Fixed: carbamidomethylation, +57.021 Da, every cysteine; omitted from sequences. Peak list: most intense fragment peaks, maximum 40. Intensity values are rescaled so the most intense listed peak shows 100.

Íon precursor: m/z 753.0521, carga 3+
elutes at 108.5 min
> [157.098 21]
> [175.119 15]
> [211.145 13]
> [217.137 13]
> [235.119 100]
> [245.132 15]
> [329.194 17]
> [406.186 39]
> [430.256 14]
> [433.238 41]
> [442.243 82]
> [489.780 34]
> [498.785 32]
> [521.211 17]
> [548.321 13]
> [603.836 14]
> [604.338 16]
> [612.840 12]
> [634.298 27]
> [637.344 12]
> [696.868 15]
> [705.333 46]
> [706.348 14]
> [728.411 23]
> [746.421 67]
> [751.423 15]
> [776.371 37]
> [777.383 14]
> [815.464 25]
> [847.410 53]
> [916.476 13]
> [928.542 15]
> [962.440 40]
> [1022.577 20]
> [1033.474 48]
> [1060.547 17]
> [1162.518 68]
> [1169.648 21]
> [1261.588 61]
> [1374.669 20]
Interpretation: HPGVELLHLVEADAAALDCAR
Match probability: 99%
Could also be: none
Formula: C97H157N29O31S; Monoisotopic mass: 2256.1321 Da; Matched intensity: 81%; Bonds covered: 15 of 20; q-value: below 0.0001; Precursor neutral mass: 2256.134 Da; Order not shown by the fragments: G3-L7, C19-A20
Interpreted peaks: 157.10: internal GV, 175.12: y1+, 235.12: b2+, 406.19: y3+, 433.24: b8-H2O++, 442.24: b8++, 489.78: b9-H2O++, 498.79: b9++, 521.21: y4+, 548.32: b10++, 603.84: b11-H2O++, 604.34: b11-H2O++ iso1, 612.84: b11++, 634.30: y5+, 696.87: b13-H2O++, 705.33: y6+, 728.41: b7-H2O+, 746.42: b7+, 776.37: y7+, 847.41: y8+, 962.44: y9+, 1033.47: y10+, 1060.55: y20++, 1162.52: y11+, 1261.59: y12+, 1374.67: y13+

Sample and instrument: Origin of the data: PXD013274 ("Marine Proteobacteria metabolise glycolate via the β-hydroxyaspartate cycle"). Sample source (organism): Paracoccus denitrificans PD1222. The digestion used trypsin. The measurements were made on Q Exactive.